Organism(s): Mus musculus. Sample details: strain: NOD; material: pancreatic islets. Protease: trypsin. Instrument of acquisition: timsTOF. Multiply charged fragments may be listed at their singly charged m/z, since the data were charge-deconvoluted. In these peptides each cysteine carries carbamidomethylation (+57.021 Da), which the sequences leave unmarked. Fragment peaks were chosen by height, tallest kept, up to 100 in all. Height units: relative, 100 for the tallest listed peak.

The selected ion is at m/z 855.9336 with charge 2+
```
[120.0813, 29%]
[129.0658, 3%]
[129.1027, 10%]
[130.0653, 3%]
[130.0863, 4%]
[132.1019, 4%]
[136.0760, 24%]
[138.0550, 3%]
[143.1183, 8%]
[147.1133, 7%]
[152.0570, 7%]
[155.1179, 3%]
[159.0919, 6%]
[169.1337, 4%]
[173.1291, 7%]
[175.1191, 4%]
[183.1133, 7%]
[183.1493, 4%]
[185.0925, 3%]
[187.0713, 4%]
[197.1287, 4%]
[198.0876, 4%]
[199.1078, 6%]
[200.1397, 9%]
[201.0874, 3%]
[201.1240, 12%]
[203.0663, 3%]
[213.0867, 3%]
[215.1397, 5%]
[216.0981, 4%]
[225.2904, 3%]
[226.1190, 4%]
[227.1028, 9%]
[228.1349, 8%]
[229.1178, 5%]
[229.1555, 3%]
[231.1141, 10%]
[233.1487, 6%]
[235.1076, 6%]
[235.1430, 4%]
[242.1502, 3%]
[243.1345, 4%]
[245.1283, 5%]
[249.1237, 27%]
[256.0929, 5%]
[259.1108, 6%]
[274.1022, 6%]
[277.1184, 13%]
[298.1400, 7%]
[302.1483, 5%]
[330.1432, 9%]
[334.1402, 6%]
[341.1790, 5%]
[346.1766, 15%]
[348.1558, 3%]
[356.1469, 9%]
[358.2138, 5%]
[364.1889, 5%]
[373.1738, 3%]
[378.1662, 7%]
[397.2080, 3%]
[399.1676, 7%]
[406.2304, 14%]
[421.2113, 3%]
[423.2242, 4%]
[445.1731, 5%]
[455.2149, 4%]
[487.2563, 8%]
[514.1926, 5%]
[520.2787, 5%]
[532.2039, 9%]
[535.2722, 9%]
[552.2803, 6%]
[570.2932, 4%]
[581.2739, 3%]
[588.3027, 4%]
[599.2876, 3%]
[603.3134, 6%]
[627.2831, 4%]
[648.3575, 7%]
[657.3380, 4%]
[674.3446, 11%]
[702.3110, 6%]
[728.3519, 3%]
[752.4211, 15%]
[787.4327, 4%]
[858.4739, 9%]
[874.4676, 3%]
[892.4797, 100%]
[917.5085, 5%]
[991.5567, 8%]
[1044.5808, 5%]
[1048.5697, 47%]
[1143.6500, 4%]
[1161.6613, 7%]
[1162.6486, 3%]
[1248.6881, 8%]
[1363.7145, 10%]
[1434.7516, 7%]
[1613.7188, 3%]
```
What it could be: {"EFADSLGVPFLETSAK": 0.99}
PTMs: none | Formula: C78H119N17O26 | Calculated monoisotopic mass: 1709.8512 Da | Intensity explained: 57% | Bond coverage: 11 of 15 | Neutral mass: 1709.853 Da | Order taken from the database: E1-F2, P9-F10, T13-A15
Peak labels: imm(F) = 120.0813 | y1-H2O = 129.1027 | y1-NH3 = 130.0863 | y1 = 147.1133 | internal VP-CO = 169.1337 | internal AD = 187.0713 | internal VP = 197.1287 | y2-H2O = 200.1397 | y2-NH3 = 201.1240 | internal DS = 203.0663 | internal LE-CO = 215.1397 | internal LE = 243.1345 | internal PF = 245.1283 | a2 = 249.1237 | internal ADS-H2O = 256.0929 | b2-H2O = 259.1108 | internal ADS = 274.1022 | b2 = 277.1184 | b3-H2O = 330.1432 | internal FAD = 334.1402 | b3 = 348.1558 | internal PFL = 358.2138 | internal DSLG = 373.1738 | y4 = 406.2304 | b4-H2O = 445.1731 | internal PFLE = 487.2563 | b5-H2O = 532.2039 | y5 = 535.2722 | internal PFLET = 588.3027 | y6 = 648.3575 | b7-H2O = 702.3110 | y8-H2O = 874.4676 | y8 = 892.4797 | y9 = 991.5567 | y10 = 1048.5697 | y11-H2O = 1143.6500 | y11 = 1161.6613 | y12 = 1248.6881 | y13 = 1363.7145 | y14 = 1434.7516